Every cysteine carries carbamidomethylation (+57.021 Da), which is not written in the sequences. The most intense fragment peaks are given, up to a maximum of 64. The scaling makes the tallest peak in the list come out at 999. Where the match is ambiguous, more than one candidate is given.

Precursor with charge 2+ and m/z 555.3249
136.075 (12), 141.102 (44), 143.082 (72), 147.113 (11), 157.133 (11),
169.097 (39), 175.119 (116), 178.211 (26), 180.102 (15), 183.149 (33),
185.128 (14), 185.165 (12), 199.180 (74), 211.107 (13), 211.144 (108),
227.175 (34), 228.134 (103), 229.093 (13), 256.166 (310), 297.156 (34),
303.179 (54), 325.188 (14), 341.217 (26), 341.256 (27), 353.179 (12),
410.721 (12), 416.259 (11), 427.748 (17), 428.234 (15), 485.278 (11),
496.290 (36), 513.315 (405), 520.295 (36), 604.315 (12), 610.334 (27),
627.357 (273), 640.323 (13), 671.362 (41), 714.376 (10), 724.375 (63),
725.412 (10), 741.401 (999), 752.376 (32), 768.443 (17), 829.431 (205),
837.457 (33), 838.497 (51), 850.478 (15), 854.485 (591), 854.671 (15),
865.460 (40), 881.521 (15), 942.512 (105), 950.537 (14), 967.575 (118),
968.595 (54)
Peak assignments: 175.119 (y1), 303.179 (y2), 416.259 (y3), 513.315 (y4), 627.357 (y5), 741.401 (y6), 854.485 (y7), 427.748 (y7(2+)), 967.575 (y8), 143.082 (b2), 256.166 (b3), 496.290 (y4-17), 610.334 (y5-17), 724.375 (y6-17), 837.457 (y7-17), 950.537 (y8-17), 157.133 (internal AL-28), 183.149 (internal PL-28), 185.128 (internal AL), 199.180 (internal LL-28), 211.144 (internal PL), 227.175 (internal LL), 228.134 (internal LN), 229.093 (internal NN), 325.188 (internal NPL), 341.217 (internal LLN)
Likeliest peptide: AALLNNPLQR
Confidence: secure
Monoisotopic mass: 1108.6353 Da | Precursor error: -0.0 ppm | Explained intensity: 79% | Backbone bonds with an ion: 8 of 9 | Measured neutral mass: 1108.635 Da

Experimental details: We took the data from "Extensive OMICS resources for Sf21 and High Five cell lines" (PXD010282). The study's record names Spodoptera frugiperda and Trichoplusia ni. The protease used was trypsin. Peaks come from MaxQuant's processed lists, in which most multiply charged fragments are given as 1+.